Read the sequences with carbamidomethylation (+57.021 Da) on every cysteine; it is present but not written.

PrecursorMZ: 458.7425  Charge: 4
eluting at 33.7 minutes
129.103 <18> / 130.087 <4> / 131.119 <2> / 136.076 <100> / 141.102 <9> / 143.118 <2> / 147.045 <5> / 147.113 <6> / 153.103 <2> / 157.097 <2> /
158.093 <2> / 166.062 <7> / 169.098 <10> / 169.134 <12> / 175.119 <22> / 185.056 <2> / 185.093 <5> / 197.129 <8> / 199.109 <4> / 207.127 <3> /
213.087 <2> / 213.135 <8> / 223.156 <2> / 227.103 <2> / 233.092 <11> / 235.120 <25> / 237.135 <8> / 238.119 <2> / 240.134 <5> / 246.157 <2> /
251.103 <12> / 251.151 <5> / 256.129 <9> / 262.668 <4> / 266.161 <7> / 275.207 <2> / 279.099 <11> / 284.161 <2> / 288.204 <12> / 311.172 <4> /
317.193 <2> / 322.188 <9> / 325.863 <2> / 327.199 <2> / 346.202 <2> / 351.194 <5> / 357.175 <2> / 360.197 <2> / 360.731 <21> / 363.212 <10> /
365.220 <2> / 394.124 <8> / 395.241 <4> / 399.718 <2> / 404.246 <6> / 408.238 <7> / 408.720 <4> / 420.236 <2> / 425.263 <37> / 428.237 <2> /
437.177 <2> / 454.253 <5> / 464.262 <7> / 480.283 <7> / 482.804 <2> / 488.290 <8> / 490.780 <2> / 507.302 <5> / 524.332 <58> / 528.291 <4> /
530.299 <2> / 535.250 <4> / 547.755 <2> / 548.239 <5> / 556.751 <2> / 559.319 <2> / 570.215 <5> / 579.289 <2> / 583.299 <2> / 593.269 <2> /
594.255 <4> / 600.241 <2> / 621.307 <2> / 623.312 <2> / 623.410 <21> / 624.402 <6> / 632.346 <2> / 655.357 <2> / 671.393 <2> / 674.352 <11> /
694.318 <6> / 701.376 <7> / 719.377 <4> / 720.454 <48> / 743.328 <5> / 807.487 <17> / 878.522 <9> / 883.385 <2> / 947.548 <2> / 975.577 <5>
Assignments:
mz,ion
175.12,y1
288.20,y2
425.26,y3
213.14,y3²⁺
524.33,y4
262.67,y4²⁺
720.45,y6
360.73,y6²⁺
807.49,y7
404.25,y7²⁺
878.52,y8
975.58,y9
488.29,y9²⁺
325.86,y9³⁺
671.39,y12²⁺
480.28,y13³⁺
279.10,b2
394.12,b3
556.75,b10²⁺
158.09,y1-NH3
408.24,y3-NH3
507.30,y4-NH3
395.24,y7-H2O²⁺
530.30,y10-NH3²⁺
547.76,b10-H2O²⁺
548.24,b10-NH3²⁺
251.10,a2
141.10,internal PA-CO
157.10,internal SP-CO
169.10,internal PA
169.13,internal PV-CO
185.09,internal SP
197.13,internal PV
199.11,internal TP
207.13,internal PH-CO
213.09,internal DP
223.16,internal HI-CO
235.12,internal PH
237.14,internal VH
238.12,internal PAS-H2O
251.15,internal HI
256.13,internal PAS
266.16,internal HK
284.16,internal SPV
357.18,internal TPAS
464.26,internal PHKT
136.08,imm Y
Potential peptides:
  YDDPHKTPASPVVHIR: 0.99
Modifications: none; Protein match: Heterogeneous nuclear ribonucleoprotein L (HNRNPL, P14866); Residues: 92-107; Observed mass: 1830.941 Da; Stretches of unproven order: Y1-D2, H5-T7, P11-V12

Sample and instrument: The analysed material came from Homo sapiens. Colon mucosal biopsies from gastrointestinal healthy rheumatoid arthritis patients were analysed by label-free proteomics to look for inflammatory bowel disease-related changes. This submission holds only the 11 rheumatoid arthritis patients, each biopsy run in technical triplicate; ulcerative colitis and control samples were deposited separately. Recorded for this sample: material: colon mucosa biopsy; clinical group: rheumatoid arthritis, gastrointestinal healthy; method: label-free LC-MS/MS, Q Exactive Plus, positive DDA. The technique used to fragment the peptides was HCD.